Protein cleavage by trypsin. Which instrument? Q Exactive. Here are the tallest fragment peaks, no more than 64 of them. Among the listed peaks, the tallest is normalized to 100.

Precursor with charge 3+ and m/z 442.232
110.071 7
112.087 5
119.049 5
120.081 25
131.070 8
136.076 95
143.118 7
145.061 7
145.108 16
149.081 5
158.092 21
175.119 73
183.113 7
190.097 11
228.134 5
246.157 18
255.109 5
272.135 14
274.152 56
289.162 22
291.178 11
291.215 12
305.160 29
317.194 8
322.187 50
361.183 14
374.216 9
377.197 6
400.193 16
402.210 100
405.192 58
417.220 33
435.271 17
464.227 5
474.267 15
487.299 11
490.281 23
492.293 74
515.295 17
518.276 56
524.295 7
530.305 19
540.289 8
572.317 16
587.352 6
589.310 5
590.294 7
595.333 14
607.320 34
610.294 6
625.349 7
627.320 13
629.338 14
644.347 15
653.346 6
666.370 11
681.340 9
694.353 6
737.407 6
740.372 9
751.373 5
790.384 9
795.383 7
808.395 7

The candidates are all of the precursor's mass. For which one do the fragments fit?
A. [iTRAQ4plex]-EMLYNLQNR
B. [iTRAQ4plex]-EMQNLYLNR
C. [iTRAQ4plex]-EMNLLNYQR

Option A, [iTRAQ4plex]-EMLYNLQNR. Count of matched b and y ions: 10 for A, 4 for B and 3 for C.

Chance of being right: 0.99
Fragment ions: 112.09: imm(R-NH3) | 136.08: imm(Y) | 145.11: tag ion | 158.09: y1-NH3 | 175.12: y1 | 228.13: int(NL) | 246.16: a1 | 272.14: y2-NH3 | 274.15: b1 | 289.16: y2 | 377.20: a2 | 400.19: y3-NH3 | 405.19: b2 | 417.22: y3 | 490.28: a3 | 518.28: b3 | 530.31: y4 | 627.32: y5-NH3 | 644.35: y5 | 653.35: a4 | 681.34: b4 | 790.38: y6-NH3 | 795.38: b5